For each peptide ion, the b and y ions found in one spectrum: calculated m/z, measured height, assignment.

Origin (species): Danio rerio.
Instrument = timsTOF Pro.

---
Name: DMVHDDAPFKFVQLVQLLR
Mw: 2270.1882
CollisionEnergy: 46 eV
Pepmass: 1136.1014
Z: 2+
m_z: [529.346, 628.414, 713.256, 741.498, 784.293, 968.625, 1156.509]
i: [642, 371, 414, 571, 999, 300, 642]
annotation: ["y4", "y5", "b6", "y6", "b7", "y8", "b10"]

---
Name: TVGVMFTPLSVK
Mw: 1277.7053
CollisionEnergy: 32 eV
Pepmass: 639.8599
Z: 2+
m_z: [333.213, 357.213, 488.254, 543.350, 644.398, 736.370, 791.466, 922.507, 1078.597]
i: [476, 380, 729, 365, 285, 507, 999, 745, 428]
annotation: ["y3", "b4", "b5", "y5", "y6", "b7", "y7", "y8", "y10"]

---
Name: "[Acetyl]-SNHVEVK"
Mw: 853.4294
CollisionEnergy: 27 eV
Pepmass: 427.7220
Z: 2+
m_z: [375.224, 381.152, 480.220, 609.263, 611.351, 708.331]
i: [999, 848, 396, 961, 415, 659]
annotation: ["y3", "b3", "b4", "b5", "y5", "b6"]

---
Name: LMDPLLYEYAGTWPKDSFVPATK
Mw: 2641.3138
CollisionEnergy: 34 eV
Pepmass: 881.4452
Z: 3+
m_z: [245.132, 360.159, 375.213, 416.250, 545.301, 570.296, 638.340, 683.380, 688.864, 717.375, 749.419, 752.893, 834.425, 846.443, 898.946, 980.478, 1037.020, 1093.562, 1142.088, 1199.602]
i: [708, 999, 508, 758, 400, 516, 799, 408, 475, 391, 541, 458, 383, 158, 441, 416, 233, 508, 216, 216]
annotation: ["b2", "b3", "y7++", "y4", "y10++", "b5", "y11++", "b6", "y12++", "y13++", "y7", "y14++", "y15++", "b7", "y16++", "y17++", "y18++", "y19++", "y20++", "y21++"]

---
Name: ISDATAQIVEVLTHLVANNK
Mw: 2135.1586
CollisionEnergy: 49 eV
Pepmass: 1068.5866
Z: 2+
m_z: [261.156, 316.150, 387.187, 446.236, 488.235, 545.304, 559.272, 658.388, 687.331, 795.447, 800.415, 896.495, 899.483, 1009.579, 1028.526, 1108.647, 1127.594, 1237.690, 1240.678, 1336.758, 1449.842, 1577.901, 1690.937]
i: [744, 544, 611, 999, 233, 599, 100, 322, 699, 411, 833, 322, 289, 266, 255, 877, 444, 988, 466, 144, 444, 710, 100]
annotation: ["y2", "b3", "b4", "y4", "b5", "y5", "b6", "y6", "b7", "y7", "b8", "y8", "b9", "y9", "b10", "y10", "b11", "y11", "b12", "y12", "y13", "y14", "b16"]

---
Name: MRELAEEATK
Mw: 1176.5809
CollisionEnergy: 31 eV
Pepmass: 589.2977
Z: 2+
m_z: [248.160, 319.198, 530.276, 601.313, 730.355, 859.398, 890.447, 930.435, 1031.483]
i: [887, 400, 287, 787, 999, 637, 375, 225, 112]
annotation: ["y2", "y3", "b4", "b5", "b6", "b7", "y8", "b8", "b9"]

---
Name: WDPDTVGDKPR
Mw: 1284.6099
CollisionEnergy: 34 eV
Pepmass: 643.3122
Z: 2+
m_z: [272.172, 302.114, 400.267, 515.294, 572.315, 615.241, 671.383, 714.309, 772.431, 887.458, 984.511, 1099.538]
i: [249, 123, 606, 224, 999, 123, 462, 144, 368, 173, 371, 65]
annotation: ["y2", "b2", "y3", "y4", "y5", "b5", "y6", "b6", "y7", "y8", "y9", "y10"]